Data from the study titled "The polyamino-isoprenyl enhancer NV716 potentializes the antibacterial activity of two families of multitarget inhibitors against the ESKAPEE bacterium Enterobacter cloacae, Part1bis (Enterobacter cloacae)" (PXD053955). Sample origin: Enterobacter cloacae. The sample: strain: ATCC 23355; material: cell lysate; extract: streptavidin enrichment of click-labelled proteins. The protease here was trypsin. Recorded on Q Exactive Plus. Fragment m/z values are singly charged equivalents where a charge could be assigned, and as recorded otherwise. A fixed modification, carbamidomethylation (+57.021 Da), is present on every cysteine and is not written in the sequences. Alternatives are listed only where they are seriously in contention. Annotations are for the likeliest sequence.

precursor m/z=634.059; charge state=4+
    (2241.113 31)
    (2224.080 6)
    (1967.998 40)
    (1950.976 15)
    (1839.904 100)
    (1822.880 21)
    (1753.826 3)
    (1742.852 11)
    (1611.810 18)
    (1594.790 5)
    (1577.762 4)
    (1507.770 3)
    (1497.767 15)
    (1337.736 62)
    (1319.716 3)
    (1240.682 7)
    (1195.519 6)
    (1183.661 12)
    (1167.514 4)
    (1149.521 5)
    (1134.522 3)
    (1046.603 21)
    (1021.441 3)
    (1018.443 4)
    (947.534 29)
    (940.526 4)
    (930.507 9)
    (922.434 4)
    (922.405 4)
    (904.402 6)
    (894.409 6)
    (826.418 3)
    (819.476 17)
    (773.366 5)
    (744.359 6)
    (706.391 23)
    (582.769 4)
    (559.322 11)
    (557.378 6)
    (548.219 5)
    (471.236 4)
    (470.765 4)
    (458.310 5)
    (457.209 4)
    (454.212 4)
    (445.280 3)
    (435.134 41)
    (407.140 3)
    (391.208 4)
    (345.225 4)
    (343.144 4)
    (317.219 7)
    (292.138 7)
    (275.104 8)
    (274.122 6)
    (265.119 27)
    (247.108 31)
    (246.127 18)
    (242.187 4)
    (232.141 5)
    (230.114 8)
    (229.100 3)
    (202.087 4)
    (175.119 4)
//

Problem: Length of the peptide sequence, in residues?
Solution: 21 residues long.

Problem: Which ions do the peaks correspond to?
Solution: 1839.904 y16 | 1337.736 y12 | 435.134 b3-H2O | 1967.998 y17 | 2241.113 y19 | 947.534 y8 | 265.119 a2 | 706.391 y6 | 1822.880 y16-NH3 | 1046.603 y9 | 246.127 int(CI-CO) | 1611.810 y14 | 819.476 y7 | 1950.976 y17-NH3 | 1497.767 y13 | 1183.661 y10 | 559.322 y5 | 1742.852 y15 | 930.507 y8-NH3 | 275.104 b2-H2O | 1240.682 y11 | 317.219 y3 | 2224.080 y19-NH3 | 904.402 b7-H2O | 274.122 int(CI) | 773.366 b6-H2O | 1594.790 y14-NH3 | 548.219 b4-H2O | 242.187 y2-H2O | 391.208 int(PGHV) | 1018.443 b8-H2O | 471.236 int(KPMN) | 343.144 int(PMN) | 445.280 y4 | 229.100 int(PM)

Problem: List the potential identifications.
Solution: EYCIKPMNCPGHVQIFNQGLK
Reliability: 99%

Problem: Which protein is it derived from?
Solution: Threonine--tRNA ligase (thrS, A0AB37VCB6), residues 326 to 346 (shared; other genes: 1).

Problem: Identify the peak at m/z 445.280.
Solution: m/z 445.280 = y4; the last 4 residues (QGLK), charge 1+.

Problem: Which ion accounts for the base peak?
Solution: m/z 1839.904 is assigned as y16, that is, the last 16 residues (PMNCPGHVQIFNQGLK), charge 1+.